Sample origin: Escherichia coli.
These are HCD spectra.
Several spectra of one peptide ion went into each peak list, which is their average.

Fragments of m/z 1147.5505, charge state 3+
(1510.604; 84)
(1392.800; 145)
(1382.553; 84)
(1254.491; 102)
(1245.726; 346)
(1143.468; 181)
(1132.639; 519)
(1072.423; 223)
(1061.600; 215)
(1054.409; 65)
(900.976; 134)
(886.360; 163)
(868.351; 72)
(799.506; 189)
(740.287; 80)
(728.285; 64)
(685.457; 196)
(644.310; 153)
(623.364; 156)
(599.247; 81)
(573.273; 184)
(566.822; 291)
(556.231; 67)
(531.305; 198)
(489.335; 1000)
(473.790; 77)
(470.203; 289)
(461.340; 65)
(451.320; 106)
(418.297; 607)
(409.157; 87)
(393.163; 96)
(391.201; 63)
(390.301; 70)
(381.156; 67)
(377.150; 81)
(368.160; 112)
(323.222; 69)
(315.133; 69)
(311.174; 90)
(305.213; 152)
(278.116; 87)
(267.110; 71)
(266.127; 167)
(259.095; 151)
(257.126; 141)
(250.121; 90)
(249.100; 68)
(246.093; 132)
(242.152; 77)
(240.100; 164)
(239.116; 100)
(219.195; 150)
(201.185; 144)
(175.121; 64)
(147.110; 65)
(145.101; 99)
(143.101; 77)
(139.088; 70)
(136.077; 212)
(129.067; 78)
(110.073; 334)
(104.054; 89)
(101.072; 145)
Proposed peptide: (+304.21)-LAPVNFDALFMNYLQQQAGEGTEEHQDA
Match confidence: 99%
Alternatives: none
Molecular formula: C144[13C]7H226N39[15N]O50S
Monoisotopic mass: 3439.6297 Da
From protein: Protein-export protein SecB (secB, P0AG86)
Location: 128-155
Residues whose order the peaks leave open: P3-V4, F6-D7, M11-Q17, G19-E20, G21-T22, H25-A28
Ion assignments:
101.072  immonium Q
104.054  immonium M
110.073  immonium H
129.067  internal AG
136.077  immonium Y
239.116  internal EH-CO
242.152  internal LQ
246.093  internal MN
249.100  internal EH-H2O
250.121  internal NY-CO
257.126  internal QQ
259.095  internal EE
266.127  internal HQ
267.110  internal EH
278.116  internal NY
305.213  intact tag
311.174  internal PVN
315.133  y(3)-H2O+
377.150  internal NFD
381.156  internal HQD
390.301  a(1)+
391.201  internal NYL
393.163  internal FMN
409.157  internal MNY
418.297  b(1)+
461.340  a(2)+
470.203  y(4)+
489.335  b(2)+
556.231  internal FMNY
573.273  internal PVNFD
599.247  y(5)+
644.310  internal PVNFDA
685.457  b(4)+
728.285  y(6)+
799.506  b(5)+
868.351  y(8)-H2O+
886.360  y(8)+
1054.409  y(10)-H2O+
1061.600  b(7)+
1072.423  y(10)+
1132.639  b(8)+
1143.468  y(11)+
1245.726  b(9)+
1254.491  y(12)-NH3+
1382.553  y(13)-NH3+
1392.800  b(10)+
1510.604  y(14)-NH3+